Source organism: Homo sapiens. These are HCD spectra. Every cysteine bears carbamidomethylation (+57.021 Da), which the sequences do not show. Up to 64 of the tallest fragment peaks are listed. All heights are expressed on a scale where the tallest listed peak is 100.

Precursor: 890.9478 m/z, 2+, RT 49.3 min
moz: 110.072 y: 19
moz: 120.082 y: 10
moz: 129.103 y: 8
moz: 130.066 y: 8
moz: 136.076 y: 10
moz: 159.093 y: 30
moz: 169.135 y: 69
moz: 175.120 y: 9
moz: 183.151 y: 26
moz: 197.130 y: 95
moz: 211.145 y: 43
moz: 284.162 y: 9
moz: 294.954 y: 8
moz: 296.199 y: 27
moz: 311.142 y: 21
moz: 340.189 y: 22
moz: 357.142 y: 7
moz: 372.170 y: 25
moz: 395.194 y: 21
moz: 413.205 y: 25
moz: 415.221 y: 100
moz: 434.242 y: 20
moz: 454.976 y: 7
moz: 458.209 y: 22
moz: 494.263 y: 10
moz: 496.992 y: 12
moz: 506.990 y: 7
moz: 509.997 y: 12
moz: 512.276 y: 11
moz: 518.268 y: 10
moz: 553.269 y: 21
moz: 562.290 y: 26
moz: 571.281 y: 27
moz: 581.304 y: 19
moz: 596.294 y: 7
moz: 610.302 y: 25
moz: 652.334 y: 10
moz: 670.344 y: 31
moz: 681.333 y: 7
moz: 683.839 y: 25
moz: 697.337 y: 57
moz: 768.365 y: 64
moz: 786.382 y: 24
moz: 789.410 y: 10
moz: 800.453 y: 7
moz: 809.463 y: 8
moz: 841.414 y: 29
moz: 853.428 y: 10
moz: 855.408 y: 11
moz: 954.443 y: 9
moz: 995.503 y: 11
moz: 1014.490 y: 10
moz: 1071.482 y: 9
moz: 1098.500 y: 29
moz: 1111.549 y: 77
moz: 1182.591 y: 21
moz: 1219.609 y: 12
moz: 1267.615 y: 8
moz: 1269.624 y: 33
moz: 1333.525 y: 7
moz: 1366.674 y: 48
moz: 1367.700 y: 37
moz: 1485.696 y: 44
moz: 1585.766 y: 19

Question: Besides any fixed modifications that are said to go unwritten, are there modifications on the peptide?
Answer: Nope.

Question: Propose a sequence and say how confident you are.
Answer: VPVSESAPLDSHFPLEG
Reliability: secure, 99%

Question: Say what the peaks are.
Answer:
y4	415.221
y5	562.290
y7	786.382
y9	1014.490
y10	1111.549
y11	1182.591
y12	1269.624
y14	1485.696
y16²⁺	841.414
b2	197.130
b3	296.199
b5	512.276
b7	670.344
b10	995.503
b12	1219.609
b12²⁺	610.302
b13	1366.674
b13²⁺	683.839
b16²⁺	853.428
y6-H2O	681.333
y7-H2O	768.365
b5-H2O	494.263
b6-H2O	581.304
b7-H2O	652.334
a2	169.135
PL-CO internal	183.151
PL internal	211.145
PVS internal	284.162
PLE internal	340.189
SHF internal	372.170
PVSE internal	413.205
PLDSHF internal	697.337
immonium H	110.072
immonium F	120.082

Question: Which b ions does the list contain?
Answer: b2, b3, b5, b7, b10, b12, b13 and b16.

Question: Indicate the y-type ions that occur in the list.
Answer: y4, y5, y7, y9, y10, y11, y12, y14 and y16.

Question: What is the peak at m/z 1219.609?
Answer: m/z 1219.609 = b12; the first 12 residues (VPVSESAPLDSH), charge 1+.